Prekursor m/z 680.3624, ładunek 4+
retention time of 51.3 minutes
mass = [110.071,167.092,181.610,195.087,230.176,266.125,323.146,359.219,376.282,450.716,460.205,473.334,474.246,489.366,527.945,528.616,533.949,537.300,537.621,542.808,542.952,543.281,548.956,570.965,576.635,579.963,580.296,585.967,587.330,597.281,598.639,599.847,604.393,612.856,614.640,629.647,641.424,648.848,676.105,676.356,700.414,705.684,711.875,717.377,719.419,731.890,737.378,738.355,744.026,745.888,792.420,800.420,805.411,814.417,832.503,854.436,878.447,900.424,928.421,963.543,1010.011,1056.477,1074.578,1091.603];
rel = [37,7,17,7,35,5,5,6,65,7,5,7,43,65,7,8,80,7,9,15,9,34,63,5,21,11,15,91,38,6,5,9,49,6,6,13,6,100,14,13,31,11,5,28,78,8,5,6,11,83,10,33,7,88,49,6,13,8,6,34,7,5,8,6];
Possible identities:
  [TMT6plex]-EDLIPMRPDHGHQMLDDLK[TMT6plex] - 99%
Chemical formula: C112[13C]8H194N30[15N]2O35S2; Bond coverage: 15 of 18; Protein match: Mannonate dehydratase (uxuA, Q8XEG9); Protein positions: 343-361; Neutral mass: 2717.420 Da
Fragment assignments:
  110.071 imm(H)
  167.092 int. HG-CO
  195.087 int. HG
  266.125 int. HQ
  323.146 int. GHQ
  359.219 b1
  376.282 y1
  460.205 int. HGHQ
  474.246 b2
  489.366 y2
  537.300 y7-H2O²⁺
  542.808 b7²⁺
  543.281 b12³⁺
  585.967 b13³⁺
  587.330 b3
  597.281 int. PMRPD
  604.393 y3
  629.647 b14³⁺
  648.848 b9²⁺
  676.105 p-NH3⁴⁺
  676.356 p-NH3⁴⁺ M+1
  700.414 b4
  705.684 b16³⁺
  711.875 y10²⁺
  717.377 b10²⁺
  719.419 y4
  737.378 b11-NH3²⁺
  744.026 b17³⁺
  745.888 b11²⁺
  805.411 b12-H2O²⁺
  814.417 b12²⁺
  832.503 y5
  878.447 b13²⁺
  963.543 y6
  1010.011 y15²⁺
  1074.578 y7-NH3
  1091.603 y7

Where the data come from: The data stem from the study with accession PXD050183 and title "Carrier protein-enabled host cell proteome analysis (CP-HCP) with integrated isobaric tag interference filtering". The analysed material came from Escherichia coli. The sample: strain: DH5-alpha; material: cell lysate digest; medium: LB broth. Digestion protease: trypsin. Measured on Orbitrap Fusion (HCD).